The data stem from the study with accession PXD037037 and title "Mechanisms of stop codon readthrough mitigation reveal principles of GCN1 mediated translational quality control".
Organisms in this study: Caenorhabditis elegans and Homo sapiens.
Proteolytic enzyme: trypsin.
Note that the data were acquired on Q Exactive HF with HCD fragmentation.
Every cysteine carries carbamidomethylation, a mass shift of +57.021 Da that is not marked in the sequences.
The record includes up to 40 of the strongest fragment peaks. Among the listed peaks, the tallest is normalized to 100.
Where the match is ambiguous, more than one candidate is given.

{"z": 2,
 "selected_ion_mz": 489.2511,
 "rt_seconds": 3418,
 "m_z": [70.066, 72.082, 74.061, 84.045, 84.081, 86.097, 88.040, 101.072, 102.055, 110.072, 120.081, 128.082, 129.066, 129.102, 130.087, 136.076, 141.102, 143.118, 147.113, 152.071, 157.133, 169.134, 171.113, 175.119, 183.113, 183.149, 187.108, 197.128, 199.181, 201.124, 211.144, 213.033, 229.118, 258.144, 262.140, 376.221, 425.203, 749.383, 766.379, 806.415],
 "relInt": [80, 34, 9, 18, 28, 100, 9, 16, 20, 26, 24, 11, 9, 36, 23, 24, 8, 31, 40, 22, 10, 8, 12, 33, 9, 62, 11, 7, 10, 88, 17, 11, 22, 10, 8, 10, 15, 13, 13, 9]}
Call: DLAGPVYDK
Estimated probability: 95%
Mods: none
Monoisotopic mass: 976.4866 Da
Precursor error: +1.1 ppm
Explained intensity: 59%
Bond coverage: 4 of 8
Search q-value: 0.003
Protein match: Rho-GAP domain-containing protein (srgp-1, Q19370)
Protein positions: 718-726
Observed mass: 976.488 Da
Order not fixed by the main ion series: D1-L2, A3-V6
Ion assignments:
147.113 → y1
262.140 → y2
425.203 → y3
749.383 → y7
229.118 → b2
129.102 → y1-H2O
130.087 → y1-NH3
88.040 → a1
201.124 → a2
101.072 → int AG-CO
129.066 → int AG
169.134 → int PV-CO
197.128 → int PV
70.066 → Imm-P
72.082 → Imm-V
84.081 → Imm-K-NH3
86.097 → Imm-L/I
136.076 → Imm-Y